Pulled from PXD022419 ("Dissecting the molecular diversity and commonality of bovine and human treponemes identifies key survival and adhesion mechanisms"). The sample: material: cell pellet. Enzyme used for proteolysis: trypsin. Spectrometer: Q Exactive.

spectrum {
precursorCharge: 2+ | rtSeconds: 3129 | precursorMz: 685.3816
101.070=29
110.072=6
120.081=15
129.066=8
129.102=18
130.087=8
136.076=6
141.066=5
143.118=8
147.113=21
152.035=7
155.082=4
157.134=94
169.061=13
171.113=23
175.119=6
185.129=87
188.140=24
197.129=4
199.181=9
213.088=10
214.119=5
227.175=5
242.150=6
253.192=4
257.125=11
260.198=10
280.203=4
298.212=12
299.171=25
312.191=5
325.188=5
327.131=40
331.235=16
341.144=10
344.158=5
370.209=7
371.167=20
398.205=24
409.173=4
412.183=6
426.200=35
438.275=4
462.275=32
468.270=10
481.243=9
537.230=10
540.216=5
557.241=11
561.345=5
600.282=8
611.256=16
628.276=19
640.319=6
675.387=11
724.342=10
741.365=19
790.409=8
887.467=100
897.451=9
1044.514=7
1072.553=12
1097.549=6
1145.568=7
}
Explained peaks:
mz,ion
147.113,y(1)
260.198,y(2)
331.235,y(3)
462.275,y(4)
561.345,y(5)
675.387,y(6)
790.409,y(7)
887.467,y(8)
1072.553,y(10)
185.129,b(2)
298.212,b(3)
129.102,y(1)-H2O
130.087,y(1)-NH3
280.203,b(3)-H2O
157.134,a(2)
143.118,int. LG-CO
171.113,int. LG
199.181,int. LL-CO
213.088,int. PD
214.119,int. NV
227.175,int. LL
299.171,int. LGQ
327.131,int. PDN
341.144,int. QPD
426.200,int. PDNV
557.241,int. PDNVM
628.276,int. PDNVMA
101.070,immonium Q
Peptide matches:
1) ALLGQPDNVMALK: 99%
Formula: C60H104N16O18S
Theoretical neutral mass: 1368.7435 Da
Error: +3.7 ppm
Protein: Restriction endonuclease type IV Mrr domain-containing protein (HMPREF9195_00396, A0AA87TFM8)
Neutral mass: 1368.749 Da
Residues the ladder does not order: A1-L2, G4-Q5
Apparently also in the isolation window: GQPGADAVTLTFGVTGDVHGR, charge 3, m/z 685.68; its peaks: y(1) 175.119, y(4) 468.270, y(6) 640.319, y(7) 741.365, y(9) 897.451, y(11) 1145.568